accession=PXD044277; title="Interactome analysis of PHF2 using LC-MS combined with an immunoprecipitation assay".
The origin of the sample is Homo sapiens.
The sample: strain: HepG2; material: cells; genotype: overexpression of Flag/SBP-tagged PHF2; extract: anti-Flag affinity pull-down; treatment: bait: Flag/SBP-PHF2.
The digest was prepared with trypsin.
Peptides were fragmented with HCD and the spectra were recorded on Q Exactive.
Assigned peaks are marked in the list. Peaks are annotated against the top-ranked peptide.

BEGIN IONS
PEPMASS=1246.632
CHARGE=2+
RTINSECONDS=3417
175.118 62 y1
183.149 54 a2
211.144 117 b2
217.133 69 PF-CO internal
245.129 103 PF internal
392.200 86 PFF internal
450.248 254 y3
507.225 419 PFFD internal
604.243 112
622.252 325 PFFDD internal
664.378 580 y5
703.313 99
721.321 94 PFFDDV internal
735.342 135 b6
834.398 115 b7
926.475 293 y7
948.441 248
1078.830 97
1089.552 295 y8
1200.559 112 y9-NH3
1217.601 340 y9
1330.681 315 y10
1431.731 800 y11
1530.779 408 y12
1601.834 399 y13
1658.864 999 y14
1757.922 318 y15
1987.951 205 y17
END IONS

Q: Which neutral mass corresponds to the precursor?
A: The neutral mass is 2491.249 Da, from (m/z − 1.00728) × 2.

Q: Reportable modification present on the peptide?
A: No.

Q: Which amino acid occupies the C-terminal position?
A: That is arginine (R).

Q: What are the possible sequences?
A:
1. IPFFDDVGAVTLQYFDTLFQR (prob. 0.99)

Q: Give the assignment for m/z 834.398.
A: The annotation at m/z 834.398 is b7, which stands for the first 7 residues (IPFFDDV), charge 1+.

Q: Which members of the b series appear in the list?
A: b2, b6 and b7.

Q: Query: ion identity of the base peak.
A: m/z 1658.864: y14, the last 14 residues (GAVTLQYFDTLFQR), charge 1+.

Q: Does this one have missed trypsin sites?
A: None present.